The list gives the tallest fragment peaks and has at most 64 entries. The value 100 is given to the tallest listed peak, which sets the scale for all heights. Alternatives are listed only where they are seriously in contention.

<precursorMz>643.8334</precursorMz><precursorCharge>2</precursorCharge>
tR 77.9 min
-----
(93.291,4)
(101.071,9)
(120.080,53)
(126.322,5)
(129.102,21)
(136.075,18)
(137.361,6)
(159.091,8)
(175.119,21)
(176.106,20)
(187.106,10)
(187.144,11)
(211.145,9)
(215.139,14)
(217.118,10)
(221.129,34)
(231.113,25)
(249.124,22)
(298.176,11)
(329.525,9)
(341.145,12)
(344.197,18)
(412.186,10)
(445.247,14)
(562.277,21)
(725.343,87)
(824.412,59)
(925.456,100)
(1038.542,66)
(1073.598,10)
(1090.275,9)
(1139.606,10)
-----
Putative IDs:
1) FTLTVYNLC(cam)R	99%
Formula: C58H91N15O16S | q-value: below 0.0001 | From protein: Transcription factor/nuclear export subunit 2 (TGME49_270930, S8F4P7) | Location: 505-514 | Stretches of unproven order: F1-T2, N7-C9
Annotated peaks: y1 = 175.119 | y4 = 562.277 | y5 = 725.343 | y6 = 824.412 | y7 = 925.456 | y8 = 1038.542 | b2 = 249.124 | b2-18 = 231.113 | b3-18 = 344.197 | b4-18 = 445.247 | a2 = 221.129 | internal TL-28 = 187.144 | internal TL = 215.139 | imm F = 120.080 | imm Y = 136.075

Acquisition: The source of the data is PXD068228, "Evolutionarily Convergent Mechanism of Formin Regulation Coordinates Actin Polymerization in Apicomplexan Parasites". The origin of the sample is Toxoplasma gondii ME49. Sample details: strain: ME49; extract: in-gel tryptic digest. The protease here was trypsin. The spectra were recorded on Orbitrap Eclipse.